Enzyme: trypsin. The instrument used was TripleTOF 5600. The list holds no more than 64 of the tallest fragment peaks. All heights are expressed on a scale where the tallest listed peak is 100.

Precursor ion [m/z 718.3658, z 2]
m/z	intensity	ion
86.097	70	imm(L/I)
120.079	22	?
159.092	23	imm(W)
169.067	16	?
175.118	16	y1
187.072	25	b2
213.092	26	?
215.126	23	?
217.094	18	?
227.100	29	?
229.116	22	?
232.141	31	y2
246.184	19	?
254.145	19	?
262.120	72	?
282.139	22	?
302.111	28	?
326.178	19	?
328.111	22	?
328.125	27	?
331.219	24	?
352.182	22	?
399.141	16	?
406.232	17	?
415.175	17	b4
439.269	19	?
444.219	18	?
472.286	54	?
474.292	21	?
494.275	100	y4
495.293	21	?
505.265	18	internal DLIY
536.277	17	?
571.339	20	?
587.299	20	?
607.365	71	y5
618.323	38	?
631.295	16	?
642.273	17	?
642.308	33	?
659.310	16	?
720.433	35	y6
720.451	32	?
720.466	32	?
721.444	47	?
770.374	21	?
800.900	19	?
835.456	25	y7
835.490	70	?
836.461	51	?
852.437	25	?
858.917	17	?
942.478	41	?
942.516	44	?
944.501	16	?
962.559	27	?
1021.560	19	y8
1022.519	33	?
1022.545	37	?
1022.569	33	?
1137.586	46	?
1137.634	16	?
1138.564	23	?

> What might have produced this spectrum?
EGLDWDLIYVGR (prob. 99%)

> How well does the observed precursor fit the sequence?
By calculation the m/z is 718.3644, which means an error of +1.9 ppm.

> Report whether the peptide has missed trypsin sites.
No site was missed.